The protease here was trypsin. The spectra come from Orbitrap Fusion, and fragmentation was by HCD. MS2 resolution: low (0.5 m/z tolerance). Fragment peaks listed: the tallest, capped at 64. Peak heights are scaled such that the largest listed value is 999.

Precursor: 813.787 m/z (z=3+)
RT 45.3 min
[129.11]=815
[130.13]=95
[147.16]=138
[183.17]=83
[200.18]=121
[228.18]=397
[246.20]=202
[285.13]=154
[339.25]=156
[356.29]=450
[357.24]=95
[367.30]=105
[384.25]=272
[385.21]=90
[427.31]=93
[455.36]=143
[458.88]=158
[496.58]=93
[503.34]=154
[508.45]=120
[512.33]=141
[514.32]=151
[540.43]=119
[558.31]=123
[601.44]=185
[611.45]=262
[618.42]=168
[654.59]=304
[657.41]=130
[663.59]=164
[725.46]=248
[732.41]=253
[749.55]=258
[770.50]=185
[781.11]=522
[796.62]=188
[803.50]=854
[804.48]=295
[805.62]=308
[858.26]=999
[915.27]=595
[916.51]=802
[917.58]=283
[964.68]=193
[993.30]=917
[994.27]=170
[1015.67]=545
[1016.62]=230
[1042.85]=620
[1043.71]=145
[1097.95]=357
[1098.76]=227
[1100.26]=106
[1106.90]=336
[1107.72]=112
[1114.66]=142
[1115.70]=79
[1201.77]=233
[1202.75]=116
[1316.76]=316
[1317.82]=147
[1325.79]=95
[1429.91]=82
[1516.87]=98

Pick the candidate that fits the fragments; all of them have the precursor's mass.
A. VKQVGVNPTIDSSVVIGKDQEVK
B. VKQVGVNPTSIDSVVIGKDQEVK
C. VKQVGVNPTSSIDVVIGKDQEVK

The answer is B. Matched b and y ion counts: 29 for A, 31 for B and 28 for C.

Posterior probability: 99%
Explained peaks: 147.16 y1; 246.20 y2; 503.34 y4; 618.42 y5; 803.50 y7; 916.51 y8; 458.88 y8++; 1015.67 y9; 508.45 y9++; 1114.66 y10; 1201.77 y11; 601.44 y11++; 1316.76 y12; 1429.91 y13; 1516.87 y14; 858.26 y16++; 915.27 y17++; 964.68 y18++; 993.30 y19++; 1042.85 y20++; 1106.90 y21++; 781.11 y22+++; 356.29 b3; 455.36 b4; 512.33 b5; 611.45 b6; 725.46 b7; 1325.79 b13; 663.59 b13++; 1097.95 b21++; 129.11 y1-H2O; 339.25 b3-NH3; 654.59 b13-H2O++; 200.18 a2; 427.31 a4; 228.18 b2 or y2-H2O; 917.58 y8 M+1; 1016.62 y9 M+1; 1115.70 y10 M+1; 1202.75 y11 M+1; 1317.82 y12 M+1